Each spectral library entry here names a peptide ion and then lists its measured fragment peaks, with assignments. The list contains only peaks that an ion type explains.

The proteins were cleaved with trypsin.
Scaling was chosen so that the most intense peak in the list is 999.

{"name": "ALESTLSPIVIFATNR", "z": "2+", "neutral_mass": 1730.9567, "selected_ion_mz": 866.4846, "masses": [1547.854, 1418.803, 1331.772, 1230.721, 1117.637, 1100.614, 1030.605, 933.557, 820.470, 721.400, 608.316, 597.326, 484.241, 461.248, 423.298, 401.203, 390.210, 383.193, 373.207, 330.168, 314.171, 312.153, 310.213, 302.172, 298.176, 289.162, 284.161, 272.134, 243.134, 215.139, 211.144, 201.123, 197.129, 185.129, 183.149, 175.119, 157.134, 120.081], "heights": [48, 116, 92, 263, 714, 37, 999, 45, 109, 140, 165, 39, 82, 95, 42, 64, 60, 58, 38, 35, 181, 42, 81, 35, 34, 45, 91, 31, 99, 45, 53, 31, 48, 490, 48, 130, 397, 46], "label": ["y14", "y13", "y12", "y11", "y10", "y10-NH3", "y9", "y8", "y7", "y6", "y5", "b6-H2O", "b5-H2O", "y4", "int. PIVI", "b4", "y3", "b4-H2O", "a4", "int. LES", "b3", "int. LES-H2O", "int. PIV", "int. STL", "int. LSP", "y2", "int. STL-H2O", "y2-NH3", "int. LE", "int. TL", "int. PI", "int. LS", "int. TL-H2O", "b2", "int. PI-CO", "y1", "a2", "imm(F)"]}
Match confidence: 99%

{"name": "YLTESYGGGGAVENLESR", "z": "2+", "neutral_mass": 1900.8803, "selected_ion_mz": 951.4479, "masses": [1625.738, 1524.691, 1506.689, 1395.649, 1378.617, 1377.642, 1308.617, 1145.553, 1128.529, 1127.538, 1088.531, 1031.510, 974.488, 917.468, 846.431, 747.362, 729.350, 618.319, 601.294, 576.267, 507.246, 504.280, 489.234, 391.194, 378.202, 360.191, 344.182, 326.170, 318.130, 300.119, 277.154, 262.151, 251.102, 249.159, 231.097, 228.134, 223.107, 215.139, 213.087, 203.103, 197.128, 175.119, 136.076], "heights": [145, 113, 36, 397, 29, 35, 383, 999, 42, 36, 337, 220, 143, 70, 132, 184, 33, 219, 41, 55, 22, 70, 50, 105, 125, 173, 25, 45, 131, 139, 365, 294, 49, 518, 203, 22, 69, 65, 47, 84, 36, 148, 558], "label": ["y16", "y15", "y15-H2O", "y14", "y14-NH3", "y14-H2O", "y13", "y12", "y12-NH3", "y12-H2O", "y11", "y10", "y9", "y8", "y7", "y6", "y6-H2O", "y5", "y5-NH3", "b5-H2O", "b4", "y4", "b4-H2O", "y3", "b3", "b3-H2O", "int. LTE", "int. LTE-H2O", "int. TES", "int. TES-H2O", "b2", "y2", "int. SY", "a2", "int. TE", "int. NL", "int. SY-CO", "int. LT", "int. TE-H2O", "int. TE-CO", "int. LT-H2O", "y1", "imm(Y)"]}
Match confidence: 99%

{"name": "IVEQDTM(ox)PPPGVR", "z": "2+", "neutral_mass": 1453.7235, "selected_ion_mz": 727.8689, "masses": [1242.578, 1224.570, 1178.581, 1113.528, 1096.513, 1049.535, 985.475, 921.478, 870.445, 806.450, 769.400, 705.405, 696.368, 695.868, 622.366, 605.342, 548.266, 525.316, 508.285, 428.262, 373.135, 364.117, 357.177, 355.124, 342.203, 331.209, 311.687, 258.108, 254.149, 249.091, 244.092, 240.097, 229.118, 213.160, 201.123, 185.165, 175.119, 155.081, 127.087], "heights": [76, 20, 147, 41, 21, 79, 104, 134, 95, 118, 75, 61, 44, 36, 999, 74, 29, 153, 43, 85, 28, 26, 21, 67, 46, 27, 53, 41, 141, 21, 27, 120, 45, 285, 23, 493, 124, 28, 24], "label": ["y11", "y11-H2O", "y11-CH4SO", "y10", "y10-NH3", "y10-CH4SO", "y9", "y9-CH4SO", "y8", "y8-CH4SO", "y7", "y7-CH4SO", "precursor-CH4SO²⁺ iso1", "precursor-CH4SO²⁺", "y6", "y6-NH3", "y10-H2O²⁺", "y5", "y5-NH3", "y4", "int. EQD", "int. DTM(ox)", "int. VEQ", "int. EQD-H2O", "b3", "y3", "y6²⁺", "int. EQ", "int. PGV", "int. TM(ox)", "int. QD", "int. EQ-H2O", "int. VE", "b2", "int. VE-CO", "a2", "y1", "int. PG", "int. PG-CO"]}
Match confidence: 99%

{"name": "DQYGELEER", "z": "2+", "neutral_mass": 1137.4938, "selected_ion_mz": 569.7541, "masses": [895.413, 732.352, 675.331, 546.289, 433.203, 350.133, 304.161, 244.093, 227.066, 226.082, 221.093, 216.098, 193.097, 175.119, 158.092, 136.076], "heights": [555, 535, 86, 228, 100, 60, 250, 423, 219, 90, 55, 49, 44, 281, 71, 999], "label": ["y7", "y6", "y5", "y4", "y3", "int. YGE", "y2", "b2", "b2-NH3", "b2-H2O", "int. YG", "a2", "int. YG-CO", "y1", "y1-NH3", "imm(Y)"]}
Match confidence: 99%